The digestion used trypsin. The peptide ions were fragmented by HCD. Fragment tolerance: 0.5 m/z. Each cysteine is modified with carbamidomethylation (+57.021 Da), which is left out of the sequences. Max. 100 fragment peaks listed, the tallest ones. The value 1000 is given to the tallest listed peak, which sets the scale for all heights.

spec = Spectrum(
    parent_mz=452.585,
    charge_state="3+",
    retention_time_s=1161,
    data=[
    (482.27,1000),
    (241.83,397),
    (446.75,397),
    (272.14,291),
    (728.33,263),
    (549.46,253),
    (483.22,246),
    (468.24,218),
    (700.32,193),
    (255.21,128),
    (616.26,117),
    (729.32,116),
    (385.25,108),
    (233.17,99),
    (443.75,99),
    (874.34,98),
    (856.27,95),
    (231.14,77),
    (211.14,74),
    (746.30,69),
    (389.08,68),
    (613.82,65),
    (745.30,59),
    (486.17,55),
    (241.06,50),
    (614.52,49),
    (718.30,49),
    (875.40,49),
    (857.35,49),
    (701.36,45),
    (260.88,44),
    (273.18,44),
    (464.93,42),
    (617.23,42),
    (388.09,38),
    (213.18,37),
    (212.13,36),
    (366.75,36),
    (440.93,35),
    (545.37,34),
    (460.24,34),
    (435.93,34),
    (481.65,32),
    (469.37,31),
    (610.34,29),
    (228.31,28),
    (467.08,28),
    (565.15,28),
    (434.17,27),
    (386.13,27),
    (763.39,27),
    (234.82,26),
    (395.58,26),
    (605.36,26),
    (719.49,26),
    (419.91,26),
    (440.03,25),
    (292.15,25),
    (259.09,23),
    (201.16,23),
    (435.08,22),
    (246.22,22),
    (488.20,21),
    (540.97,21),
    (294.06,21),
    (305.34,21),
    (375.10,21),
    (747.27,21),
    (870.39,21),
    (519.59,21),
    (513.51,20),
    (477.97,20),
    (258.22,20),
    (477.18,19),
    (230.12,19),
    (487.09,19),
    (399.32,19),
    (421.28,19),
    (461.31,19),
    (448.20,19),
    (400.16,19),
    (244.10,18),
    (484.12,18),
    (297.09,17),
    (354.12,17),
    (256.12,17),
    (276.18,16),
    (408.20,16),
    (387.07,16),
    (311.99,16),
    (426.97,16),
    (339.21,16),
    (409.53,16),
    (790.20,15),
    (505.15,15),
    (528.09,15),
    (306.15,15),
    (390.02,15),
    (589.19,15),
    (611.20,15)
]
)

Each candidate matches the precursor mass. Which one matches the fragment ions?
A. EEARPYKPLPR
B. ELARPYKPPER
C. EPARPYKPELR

A fits best.

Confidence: 0.99
Annotation: y2 272.14 | y3 385.25 | y4 482.27 | y4^2 241.83 | y5 610.34 | y7 870.39 | y9^2 549.46 | y10^2 613.82 | b2 259.09 | b6 746.30 | b7 874.34 | b2-H2O 241.06 | b4-H2O 468.24 | b6-H2O 728.33 | p-H2O^3 446.75 | y3+i 386.13 | b4-H2O+i 469.37 | y4+i 483.22 | y5+i 611.20 | b6-H2O+i 729.32 | b6+i 747.27 | b7+i 875.40